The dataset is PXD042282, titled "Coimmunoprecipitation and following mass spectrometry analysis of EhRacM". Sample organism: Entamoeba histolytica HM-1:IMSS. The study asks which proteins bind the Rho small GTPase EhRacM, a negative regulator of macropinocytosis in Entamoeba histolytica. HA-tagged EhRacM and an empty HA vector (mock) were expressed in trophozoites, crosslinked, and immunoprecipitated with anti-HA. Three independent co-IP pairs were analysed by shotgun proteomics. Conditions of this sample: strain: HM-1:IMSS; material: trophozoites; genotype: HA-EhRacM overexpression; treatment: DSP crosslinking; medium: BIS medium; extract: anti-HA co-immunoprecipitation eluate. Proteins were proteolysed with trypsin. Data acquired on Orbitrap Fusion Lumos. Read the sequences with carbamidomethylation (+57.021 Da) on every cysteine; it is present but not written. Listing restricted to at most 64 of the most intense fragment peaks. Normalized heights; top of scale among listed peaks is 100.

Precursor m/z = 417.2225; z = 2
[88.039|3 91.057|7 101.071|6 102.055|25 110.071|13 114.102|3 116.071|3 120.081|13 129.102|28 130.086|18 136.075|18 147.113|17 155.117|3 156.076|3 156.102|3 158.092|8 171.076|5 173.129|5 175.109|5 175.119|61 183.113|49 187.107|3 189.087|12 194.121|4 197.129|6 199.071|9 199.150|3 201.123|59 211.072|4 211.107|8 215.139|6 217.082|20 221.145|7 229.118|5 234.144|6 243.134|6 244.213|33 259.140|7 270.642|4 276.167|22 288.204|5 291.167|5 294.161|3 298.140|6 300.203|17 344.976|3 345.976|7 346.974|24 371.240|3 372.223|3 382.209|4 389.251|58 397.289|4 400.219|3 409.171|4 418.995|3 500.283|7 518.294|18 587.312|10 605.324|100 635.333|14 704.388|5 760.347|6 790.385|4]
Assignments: 175.119 [y1], 276.167 [y2], 389.251 [y3], 518.294 [y4], 605.324 [y5], 704.388 [y6], 229.118 [b2], 158.092 [y1-NH3], 259.140 [y2-NH3], 371.240 [y3-H2O], 372.223 [y3-NH3], 500.283 [y4-H2O], 587.312 [y5-H2O], 294.161 [y5-H2O++], 211.107 [b2-H2O], 298.140 [b3-H2O], 102.055 [a1], 201.123 [a2], 187.107 [VS internal], 189.087 [SE-CO internal], 197.129 [LT-H2O internal], 199.071 [SE-H2O internal], 215.139 [LT internal], 217.082 [SE internal], 243.134 [EL internal]
Rank 1: EVSELTR (prob. 99%)
Modifications: none
Molecular formula: C34H60N10O14
Calculated monoisotopic mass: 832.4290 Da
Error: +1.7 ppm
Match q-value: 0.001
Source protein: Serine/threonine-protein phosphatase (EHI_069970, C4MA62)
Position in protein: 58-64
Taxon: Entamoeba histolytica
Measured neutral mass: 832.430 Da